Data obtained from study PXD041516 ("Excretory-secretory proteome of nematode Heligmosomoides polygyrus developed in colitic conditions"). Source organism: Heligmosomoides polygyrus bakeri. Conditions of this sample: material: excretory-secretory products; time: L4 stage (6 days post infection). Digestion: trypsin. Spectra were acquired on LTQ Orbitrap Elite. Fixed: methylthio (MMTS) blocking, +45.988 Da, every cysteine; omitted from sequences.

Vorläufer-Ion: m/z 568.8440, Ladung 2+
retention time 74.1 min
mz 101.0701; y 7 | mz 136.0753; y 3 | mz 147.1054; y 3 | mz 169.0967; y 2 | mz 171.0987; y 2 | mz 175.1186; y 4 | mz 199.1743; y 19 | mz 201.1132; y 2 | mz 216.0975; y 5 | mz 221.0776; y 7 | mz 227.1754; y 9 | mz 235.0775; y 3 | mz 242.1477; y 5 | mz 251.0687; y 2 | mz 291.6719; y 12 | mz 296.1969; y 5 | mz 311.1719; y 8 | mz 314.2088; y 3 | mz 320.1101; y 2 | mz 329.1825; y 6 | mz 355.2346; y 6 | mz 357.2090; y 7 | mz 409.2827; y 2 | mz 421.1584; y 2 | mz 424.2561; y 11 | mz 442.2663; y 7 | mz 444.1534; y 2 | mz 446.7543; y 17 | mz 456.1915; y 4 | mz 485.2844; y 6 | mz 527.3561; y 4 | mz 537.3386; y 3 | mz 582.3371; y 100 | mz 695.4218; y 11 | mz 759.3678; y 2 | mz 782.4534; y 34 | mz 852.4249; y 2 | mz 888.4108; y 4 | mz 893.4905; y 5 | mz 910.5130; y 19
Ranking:
1. LLQSLPPNVR | confident, 99%
Modified residues: none | Elemental formula: C51H89N15O14 | Error: +1.8 ppm | Cleavages seen: 6 of 9 | Source protein: DUF148 domain-containing protein (HPBE_LOCUS24191, A0A183GNC2) | Protein positions: 128-137 | Organism: Heligmosomoides polygyrus | Neutral mass: 1135.673 Da | Order taken from the database: P7-V9
Ions assigned: y5 at 582.3371; y7 at 782.4534; y8 at 910.5130; y8-18(2+) at 446.7543; y5(2+) at 291.6719; y6 at 695.4218; b4-18 at 424.2561; b2 at 227.1754; int. PNV at 311.1719; b4 at 442.2663; imm(Q) at 101.0701; b3 at 355.2346; y4 at 485.2844; int. LQS at 329.1825; y8-17 at 893.4905; int. QS at 216.0975; y1 at 175.1186; b5-18 at 537.3386